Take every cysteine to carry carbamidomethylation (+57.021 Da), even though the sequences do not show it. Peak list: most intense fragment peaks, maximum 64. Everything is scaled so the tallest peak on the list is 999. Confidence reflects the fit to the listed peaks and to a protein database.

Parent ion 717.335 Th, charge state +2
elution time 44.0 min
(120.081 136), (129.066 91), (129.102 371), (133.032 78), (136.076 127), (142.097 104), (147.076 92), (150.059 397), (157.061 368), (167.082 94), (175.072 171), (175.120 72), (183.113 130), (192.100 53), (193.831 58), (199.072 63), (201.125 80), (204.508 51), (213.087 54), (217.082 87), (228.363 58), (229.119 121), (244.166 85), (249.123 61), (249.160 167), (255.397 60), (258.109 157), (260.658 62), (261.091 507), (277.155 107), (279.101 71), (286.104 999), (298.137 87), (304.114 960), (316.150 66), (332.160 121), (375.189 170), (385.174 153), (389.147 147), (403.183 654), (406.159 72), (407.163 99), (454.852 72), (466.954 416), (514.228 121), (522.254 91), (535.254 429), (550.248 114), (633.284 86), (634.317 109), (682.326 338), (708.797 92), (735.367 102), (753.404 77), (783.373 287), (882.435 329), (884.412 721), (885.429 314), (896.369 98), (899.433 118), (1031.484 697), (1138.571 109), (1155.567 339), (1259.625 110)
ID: SSEVFTTFKQEM
Est. probability: 99%
Modified residues: none; Elemental formula: C63H96N14O22S; Theoretical neutral mass: 1432.6544 Da; Intensity explained: 68%; Bond coverage: 10 of 11; From protein: Alpha-taxilin (TXLNA, P40222); Protein's organism: Homo sapiens; Neutral mass: 1432.655 Da
Labelled peaks:
120.081 imm(F)
147.076 a2
150.059 y1
157.061 b2-H2O
175.072 b2
199.072 int(SE-H2O)
201.125 int(EV-CO)
217.082 int(SE)
229.119 int(EV)
249.123 int(FT)
258.109 int(QE)
261.091 y2-H2O
279.101 y2
286.104 b3-H2O
304.114 b3
316.150 int(SEV)
375.189 a4
385.174 b4-H2O
389.147 y3-H2O
403.183 b4
407.163 y3
522.254 a5
535.254 y4
550.248 b5
633.284 b6-H2O
682.326 y5
783.373 y6
884.412 y7
1031.484 y8
1155.567 b10

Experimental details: Origin (species): Homo sapiens. The peptide ions were fragmented by HCD.